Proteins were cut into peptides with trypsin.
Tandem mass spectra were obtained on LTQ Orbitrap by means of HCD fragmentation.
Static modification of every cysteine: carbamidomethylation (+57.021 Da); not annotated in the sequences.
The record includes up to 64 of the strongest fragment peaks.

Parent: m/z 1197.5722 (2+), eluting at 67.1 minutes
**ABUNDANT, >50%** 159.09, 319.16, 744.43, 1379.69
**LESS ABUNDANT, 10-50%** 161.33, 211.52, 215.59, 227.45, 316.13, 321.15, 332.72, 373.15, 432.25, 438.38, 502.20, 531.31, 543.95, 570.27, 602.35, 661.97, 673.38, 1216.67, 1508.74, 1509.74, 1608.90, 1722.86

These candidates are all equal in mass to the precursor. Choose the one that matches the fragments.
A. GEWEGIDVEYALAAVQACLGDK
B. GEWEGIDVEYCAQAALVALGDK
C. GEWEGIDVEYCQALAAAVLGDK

Answer: C

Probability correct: 99%
Fragment annotation:
319.16 → y3+
432.25 → y4+
531.31 → y5+
602.35 → y6+
673.38 → y7+
744.43 → y8+
1379.69 → y13+
1508.74 → y14+
1722.86 → y16+
373.15 → b3+
502.20 → b4+
316.13 → internal EW
159.09 → immonium W
1509.74 → y14+ isotope